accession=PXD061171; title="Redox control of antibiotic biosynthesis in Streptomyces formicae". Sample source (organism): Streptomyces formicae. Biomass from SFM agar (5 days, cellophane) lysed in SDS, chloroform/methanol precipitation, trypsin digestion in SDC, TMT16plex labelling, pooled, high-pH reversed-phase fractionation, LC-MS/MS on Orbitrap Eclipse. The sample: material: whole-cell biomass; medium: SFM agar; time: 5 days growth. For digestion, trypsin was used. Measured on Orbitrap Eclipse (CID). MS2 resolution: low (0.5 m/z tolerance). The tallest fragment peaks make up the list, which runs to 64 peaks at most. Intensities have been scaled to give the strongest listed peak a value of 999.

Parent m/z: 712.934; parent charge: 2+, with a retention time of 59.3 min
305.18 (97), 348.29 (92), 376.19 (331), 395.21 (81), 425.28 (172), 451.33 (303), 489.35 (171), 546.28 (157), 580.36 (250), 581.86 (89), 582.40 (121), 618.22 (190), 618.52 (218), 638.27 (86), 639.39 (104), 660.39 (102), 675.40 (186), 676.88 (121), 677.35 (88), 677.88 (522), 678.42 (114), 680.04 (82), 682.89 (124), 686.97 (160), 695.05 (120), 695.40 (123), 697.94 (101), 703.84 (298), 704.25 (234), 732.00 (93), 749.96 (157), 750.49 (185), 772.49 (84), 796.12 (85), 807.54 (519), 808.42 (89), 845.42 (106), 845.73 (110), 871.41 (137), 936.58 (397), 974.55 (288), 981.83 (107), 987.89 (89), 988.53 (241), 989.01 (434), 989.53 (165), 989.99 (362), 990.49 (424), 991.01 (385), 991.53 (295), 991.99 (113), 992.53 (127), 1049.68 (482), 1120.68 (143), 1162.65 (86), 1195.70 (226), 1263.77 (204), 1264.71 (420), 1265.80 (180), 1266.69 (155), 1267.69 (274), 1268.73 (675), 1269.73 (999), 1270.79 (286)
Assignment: [TMTpro]-AIEENIK[TMTpro]
ID confidence: 95%
Monoisotopic mass: 1423.8532 Da
Share of listed intensity explained: 24%
From protein: Probable sugar-binding periplasmic protein (J4032_30445, A0ABY3WRE2)
Protein positions: 59-65
Protein's organism: Streptomyces formicae
Neutral mass: 1423.853 Da
Residues the ladder does not order: N5-I6
Identified fragments:
ion	m/z
y1	451.33
y3	678.42
y4	807.54
y5	936.58
y6	1049.68
b1	376.19
b2	489.35
b3	618.52
b6	974.55
y3-H2O	660.39
a1	348.29
prec-H2O^2	703.84
y4 13C	808.42